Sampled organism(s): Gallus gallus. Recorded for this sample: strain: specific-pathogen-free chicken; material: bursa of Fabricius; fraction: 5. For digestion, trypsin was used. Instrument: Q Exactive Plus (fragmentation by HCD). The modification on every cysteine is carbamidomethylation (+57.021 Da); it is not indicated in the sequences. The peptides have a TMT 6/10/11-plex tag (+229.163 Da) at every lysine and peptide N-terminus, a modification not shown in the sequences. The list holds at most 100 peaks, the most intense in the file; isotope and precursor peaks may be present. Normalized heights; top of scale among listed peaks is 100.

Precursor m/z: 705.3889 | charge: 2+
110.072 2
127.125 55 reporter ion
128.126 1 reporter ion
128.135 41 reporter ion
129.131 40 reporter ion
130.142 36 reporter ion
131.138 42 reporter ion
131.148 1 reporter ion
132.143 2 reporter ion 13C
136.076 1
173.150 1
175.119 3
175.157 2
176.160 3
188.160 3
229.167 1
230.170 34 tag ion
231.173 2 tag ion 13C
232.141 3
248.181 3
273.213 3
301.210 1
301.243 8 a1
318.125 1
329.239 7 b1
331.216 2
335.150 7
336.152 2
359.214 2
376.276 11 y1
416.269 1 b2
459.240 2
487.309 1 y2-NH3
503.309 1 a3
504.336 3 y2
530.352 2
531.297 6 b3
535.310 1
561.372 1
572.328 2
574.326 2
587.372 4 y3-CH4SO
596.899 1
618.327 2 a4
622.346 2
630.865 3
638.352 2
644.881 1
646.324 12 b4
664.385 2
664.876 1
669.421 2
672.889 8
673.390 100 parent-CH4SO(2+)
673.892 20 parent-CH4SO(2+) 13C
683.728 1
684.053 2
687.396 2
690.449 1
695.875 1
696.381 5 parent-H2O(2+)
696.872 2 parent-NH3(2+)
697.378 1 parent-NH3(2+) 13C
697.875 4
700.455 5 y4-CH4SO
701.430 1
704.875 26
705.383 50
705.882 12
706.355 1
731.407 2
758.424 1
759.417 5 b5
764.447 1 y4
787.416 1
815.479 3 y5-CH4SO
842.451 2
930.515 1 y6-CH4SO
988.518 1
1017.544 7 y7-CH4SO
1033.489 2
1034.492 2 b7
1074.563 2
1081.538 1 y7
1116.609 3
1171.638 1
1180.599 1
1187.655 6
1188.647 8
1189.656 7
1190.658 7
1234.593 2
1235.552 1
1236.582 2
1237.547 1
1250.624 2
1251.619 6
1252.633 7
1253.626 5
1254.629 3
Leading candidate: VSDDLM[Oxidation]QK
Reliability: 0.99
Chemical formula: C54[13C]8H106N12[15N]2O20S; Precursor mass error: -0.4 ppm; Matched intensity: 65%; Cleavages seen: 7 of 7; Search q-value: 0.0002; Measured neutral mass: 1408.763 Da; Stretches of unproven order: none